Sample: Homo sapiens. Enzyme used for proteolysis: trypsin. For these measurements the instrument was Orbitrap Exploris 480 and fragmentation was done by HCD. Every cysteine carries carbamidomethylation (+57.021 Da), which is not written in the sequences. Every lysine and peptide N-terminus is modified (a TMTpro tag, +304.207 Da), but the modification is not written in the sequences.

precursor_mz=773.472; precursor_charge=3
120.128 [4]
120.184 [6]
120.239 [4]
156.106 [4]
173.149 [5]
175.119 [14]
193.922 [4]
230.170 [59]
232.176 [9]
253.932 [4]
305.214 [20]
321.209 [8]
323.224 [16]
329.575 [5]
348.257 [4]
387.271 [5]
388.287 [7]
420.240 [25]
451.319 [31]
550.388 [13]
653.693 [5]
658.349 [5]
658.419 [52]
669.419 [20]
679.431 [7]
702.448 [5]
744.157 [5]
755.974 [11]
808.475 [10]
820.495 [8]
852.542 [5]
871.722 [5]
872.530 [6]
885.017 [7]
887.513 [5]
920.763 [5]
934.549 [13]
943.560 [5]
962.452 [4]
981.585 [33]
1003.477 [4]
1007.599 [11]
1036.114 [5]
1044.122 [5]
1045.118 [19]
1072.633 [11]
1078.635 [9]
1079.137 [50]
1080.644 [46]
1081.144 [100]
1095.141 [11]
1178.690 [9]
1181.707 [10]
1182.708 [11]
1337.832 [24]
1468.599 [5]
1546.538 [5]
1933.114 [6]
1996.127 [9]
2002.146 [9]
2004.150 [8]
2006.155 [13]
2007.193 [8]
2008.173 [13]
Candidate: DKEPKEEVK
Probability correct: 99%
Molecular formula: C79[13C]28H180N16[15N]8O30 | Bond coverage: 8 of 8 | Taxon: Homo sapiens | Observed mass: 2317.394 Da | Stretches of unproven order: none
Ion assignments: 305.214 -> whole tag, 420.240 -> b1, 451.319 -> y1, 550.388 -> y2, 669.419 -> y6++, 679.431 -> y3, 755.974 -> b5++, 808.475 -> y4, 820.495 -> b6++, 852.542 -> b2, 885.017 -> b7++, 887.513 -> int. PKEEV, 934.549 -> b8++, 981.585 -> b3, 1078.635 -> b4, 1337.832 -> y6